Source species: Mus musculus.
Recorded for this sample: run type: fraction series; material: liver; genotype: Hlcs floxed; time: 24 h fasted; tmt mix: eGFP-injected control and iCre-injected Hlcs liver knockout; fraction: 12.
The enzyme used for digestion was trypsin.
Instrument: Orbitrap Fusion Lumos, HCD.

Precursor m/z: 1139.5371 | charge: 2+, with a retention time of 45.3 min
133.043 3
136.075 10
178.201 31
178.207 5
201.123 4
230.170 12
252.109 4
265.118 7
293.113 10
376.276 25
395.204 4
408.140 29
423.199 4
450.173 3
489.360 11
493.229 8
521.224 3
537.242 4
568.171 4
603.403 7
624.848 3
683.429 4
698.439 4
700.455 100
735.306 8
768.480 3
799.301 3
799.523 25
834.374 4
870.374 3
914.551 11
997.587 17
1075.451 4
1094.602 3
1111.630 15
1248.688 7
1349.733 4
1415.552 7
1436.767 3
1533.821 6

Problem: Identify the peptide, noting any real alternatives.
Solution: YEDIC(cam)PSTHNM(ox)DVPNIK(tmt) - probable

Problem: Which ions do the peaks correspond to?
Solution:
133.043 immonium C(cam)
136.075 immonium Y
230.170 tag ion
252.109 internal HN
265.118 a2
293.113 b2
376.276 y1
408.140 b3
423.199 internal PSTH
489.360 y2
493.229 a4
521.224 b4
537.242 internal PSTHN
603.403 y3
683.429 y4-NH3
700.455 y4
799.523 y5
914.551 y6
997.587 y7-CH4SO
1111.630 y8-CH4SO
1248.688 y9-CH4SO
1349.733 y10-CH4SO
1415.552 b12-CH4SO
1436.767 y11-CH4SO
1533.821 y12-CH4SO

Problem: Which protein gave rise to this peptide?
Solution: Eukaryotic translation initiation factor 5A-1 (Eif5a, P63242), residues 69 to 85; number of other genes with the same peptide: 1.

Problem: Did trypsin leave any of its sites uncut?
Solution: None.